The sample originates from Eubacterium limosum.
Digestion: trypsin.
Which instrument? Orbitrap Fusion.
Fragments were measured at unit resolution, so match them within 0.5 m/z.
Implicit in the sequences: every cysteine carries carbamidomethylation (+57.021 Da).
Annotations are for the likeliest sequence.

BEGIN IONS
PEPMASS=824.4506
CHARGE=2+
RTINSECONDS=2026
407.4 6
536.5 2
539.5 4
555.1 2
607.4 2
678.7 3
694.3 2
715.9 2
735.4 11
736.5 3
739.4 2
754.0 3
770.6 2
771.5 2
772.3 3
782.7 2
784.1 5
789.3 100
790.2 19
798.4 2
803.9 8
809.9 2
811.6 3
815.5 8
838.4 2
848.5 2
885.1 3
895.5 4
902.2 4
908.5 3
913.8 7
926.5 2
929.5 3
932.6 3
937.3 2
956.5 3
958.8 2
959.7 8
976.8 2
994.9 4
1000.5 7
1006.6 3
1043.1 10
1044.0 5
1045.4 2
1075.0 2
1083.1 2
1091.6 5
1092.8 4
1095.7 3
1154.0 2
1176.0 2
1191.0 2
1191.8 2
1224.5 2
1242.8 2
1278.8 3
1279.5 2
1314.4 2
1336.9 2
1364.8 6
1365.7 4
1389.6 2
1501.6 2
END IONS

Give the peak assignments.
407.4 = y3, 536.5 = y4, 607.4 = y5, 735.4 = y7, 848.5 = y8, 1091.6 = y10, 1364.8 = y13, 913.8 = b9, 959.7 = y9-NH3, 539.5 = b6-H2O, 895.5 = b9-H2O, 1095.7 = b12-NH3, 1336.9 = b14-H2O, 815.5 = p-H2O++, 736.5 = y7 isotope, 1092.8 = y10 isotope, 1365.7 = y13 isotope

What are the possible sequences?
LAVSSVDQLGAAELFK
Confidence: 99%
Close rivals: -

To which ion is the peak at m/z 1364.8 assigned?
The peak at m/z 1364.8 is assigned to y13, which represents the last 13 residues (SSVDQLGAAELFK), charge 1+.

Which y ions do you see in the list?
y3, y4, y5, y7, y8, y10 and y13.

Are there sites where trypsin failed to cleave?
No site was missed.